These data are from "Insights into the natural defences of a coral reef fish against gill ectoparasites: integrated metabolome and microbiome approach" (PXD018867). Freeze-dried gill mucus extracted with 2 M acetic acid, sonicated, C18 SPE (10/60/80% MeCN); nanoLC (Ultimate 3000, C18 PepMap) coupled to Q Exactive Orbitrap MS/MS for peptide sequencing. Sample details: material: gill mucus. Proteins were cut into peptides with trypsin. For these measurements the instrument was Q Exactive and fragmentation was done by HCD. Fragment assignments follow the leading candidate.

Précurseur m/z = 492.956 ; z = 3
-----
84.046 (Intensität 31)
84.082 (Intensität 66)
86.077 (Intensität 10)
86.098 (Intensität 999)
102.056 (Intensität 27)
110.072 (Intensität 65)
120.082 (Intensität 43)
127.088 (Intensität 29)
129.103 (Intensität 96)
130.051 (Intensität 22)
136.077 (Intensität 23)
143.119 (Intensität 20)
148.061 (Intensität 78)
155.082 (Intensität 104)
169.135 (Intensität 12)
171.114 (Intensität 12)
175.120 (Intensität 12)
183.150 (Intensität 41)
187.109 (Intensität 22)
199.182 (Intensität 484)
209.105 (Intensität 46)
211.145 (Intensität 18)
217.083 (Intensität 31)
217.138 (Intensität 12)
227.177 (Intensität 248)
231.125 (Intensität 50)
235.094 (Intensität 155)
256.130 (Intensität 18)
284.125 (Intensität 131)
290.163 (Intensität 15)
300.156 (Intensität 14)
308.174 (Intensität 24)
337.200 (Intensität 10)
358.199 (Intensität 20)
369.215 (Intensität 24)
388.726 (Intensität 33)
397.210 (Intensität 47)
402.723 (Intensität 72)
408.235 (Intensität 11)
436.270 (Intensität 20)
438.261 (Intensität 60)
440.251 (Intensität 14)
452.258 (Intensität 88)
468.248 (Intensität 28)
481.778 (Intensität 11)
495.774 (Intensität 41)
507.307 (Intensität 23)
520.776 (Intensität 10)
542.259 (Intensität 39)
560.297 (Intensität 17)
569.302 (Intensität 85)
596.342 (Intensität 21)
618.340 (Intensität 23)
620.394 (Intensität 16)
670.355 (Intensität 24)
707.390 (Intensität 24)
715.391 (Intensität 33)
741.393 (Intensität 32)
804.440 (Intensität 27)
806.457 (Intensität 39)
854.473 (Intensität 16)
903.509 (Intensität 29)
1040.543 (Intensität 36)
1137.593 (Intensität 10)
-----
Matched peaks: 148.061 is y1, 235.094 is y2, 542.259 is y5, 670.355 is y6, 741.393 is y7, 854.473 is y8, 1040.543 is y10, 520.776 is y10++, 1137.593 is y11, 569.302 is y11++, 227.177 is b2, 130.051 is y1-H2O, 217.083 is y2-H2O, 560.297 is y11-H2O++, 199.182 is a2, 127.088 is int PG-CO, 143.119 is int AV-CO, 155.082 is int PG, 171.114 is int AV, 183.150 is int LP-CO, 187.109 is int VS, 209.105 is int HA, 211.145 is int LP, 284.125 is int PGE, 300.156 is int GEL, 308.174 is int HAV, 337.200 is int AKH, 397.210 is int LPGE, 408.235 is int AKHA, 436.270 is int KHAV, 468.248 is int PGELA, 596.342 is int PGELAK, 84.046 is Imm-E-H2O, 84.082 is Imm-K-NH3, 86.098 is Imm-L/I, 102.056 is Imm-E, 110.072 is Imm-H
Best candidate: LLLPGELAKHAVSE (confident)
Mods: none
Formula: C67H113N17O20
Calculated monoisotopic mass: 1475.8348 Da
Explained intensity: 78%
Bonds covered: 9 of 13
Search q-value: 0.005
Observed mass: 1475.846 Da
Order not fixed by the main ion series: G5-E6, H10-V12